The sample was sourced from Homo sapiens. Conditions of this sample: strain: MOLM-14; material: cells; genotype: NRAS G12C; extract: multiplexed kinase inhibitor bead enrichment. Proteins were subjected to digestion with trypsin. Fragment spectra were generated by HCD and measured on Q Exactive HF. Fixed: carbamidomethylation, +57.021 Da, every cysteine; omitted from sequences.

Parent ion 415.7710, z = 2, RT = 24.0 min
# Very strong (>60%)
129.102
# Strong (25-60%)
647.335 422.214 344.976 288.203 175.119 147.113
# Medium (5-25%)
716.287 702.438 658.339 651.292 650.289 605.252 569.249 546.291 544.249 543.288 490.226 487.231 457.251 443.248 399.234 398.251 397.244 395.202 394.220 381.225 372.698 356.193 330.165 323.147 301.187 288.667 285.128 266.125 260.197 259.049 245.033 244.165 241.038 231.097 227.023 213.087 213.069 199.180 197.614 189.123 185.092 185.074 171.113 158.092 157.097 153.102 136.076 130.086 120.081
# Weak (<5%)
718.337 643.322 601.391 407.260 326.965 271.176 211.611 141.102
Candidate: KTEVLLK
ID confidence: highly likely, 90%
Competing matches: none close
Formula: C38H71N9O11
Monoisotopic mass: 829.5273 Da
Bonds covered: 4 of 6
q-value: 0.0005
Taxon: Homo sapiens
Measured neutral mass: 829.527 Da
Order taken from the database: E3-L5
Peak identities: y1-H2O at 129.102, y1-NH3 at 130.086, y1 at 147.113, y2 at 260.197, p-NH3++ at 407.260, y5 at 601.391, y6 at 702.438